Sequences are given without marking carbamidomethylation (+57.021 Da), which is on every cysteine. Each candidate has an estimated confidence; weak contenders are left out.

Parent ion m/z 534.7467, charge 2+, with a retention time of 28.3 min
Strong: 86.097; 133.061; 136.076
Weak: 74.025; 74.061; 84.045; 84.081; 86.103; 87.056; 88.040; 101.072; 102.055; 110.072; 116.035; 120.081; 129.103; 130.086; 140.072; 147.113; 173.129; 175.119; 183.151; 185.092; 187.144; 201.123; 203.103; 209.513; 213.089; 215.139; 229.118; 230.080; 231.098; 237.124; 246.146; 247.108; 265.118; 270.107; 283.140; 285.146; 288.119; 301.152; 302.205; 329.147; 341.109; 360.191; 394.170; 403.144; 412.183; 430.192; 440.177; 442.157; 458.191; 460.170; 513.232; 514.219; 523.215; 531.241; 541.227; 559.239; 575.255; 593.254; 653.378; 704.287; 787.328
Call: TEGDGVYTLN [0.99]
Modifications: none | Calculated mass: 1067.4771 Da | Cleavages seen: 7 of 9 | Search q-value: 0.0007 | Observed mass: 1067.479 Da | Order not shown by the fragments: T1-E2, Y7-T8
Labelled peaks: {"a1": 74.061, "E-H2O immonium": 84.045, "L/I immonium": 86.097, "N immonium": 87.056, "D immonium": 88.040, "E immonium": 102.055, "y1-NH3": 116.035, "y1": 133.061, "Y immonium": 136.076, "internal-TL-CO": 187.144, "a2": 203.103, "b2-H2O": 213.089, "internal-TL": 215.139, "y2-NH3": 229.118, "internal-GDG": 230.080, "b2": 231.098, "internal-YT-CO": 237.124, "y2": 246.146, "internal-YT-H2O": 247.108, "internal-YT": 265.118, "b3-H2O": 270.107, "b3": 288.119, "internal-GDGV": 329.147, "b4": 403.144, "b5-H2O": 442.157, "b5": 460.170, "a6": 531.241, "b6-H2O": 541.227, "b6": 559.239, "b7-H2O": 704.287}

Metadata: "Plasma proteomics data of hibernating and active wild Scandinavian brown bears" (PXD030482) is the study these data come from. The sample was taken from Ursus arctos arctos. Plasma proteomics of wild subadult Scandinavian brown bears sampled during hibernation (winter) and in the active state (summer). Paired winter and summer samples from the same bears allow identification of proteins linked to hibernation physiology. Experimental condition: material: blood plasma (EDTA); extract: 50K MWCO filter permeate. The peptides result from digestion with trypsin. Spectra from Q Exactive HF, fragmentation method HCD.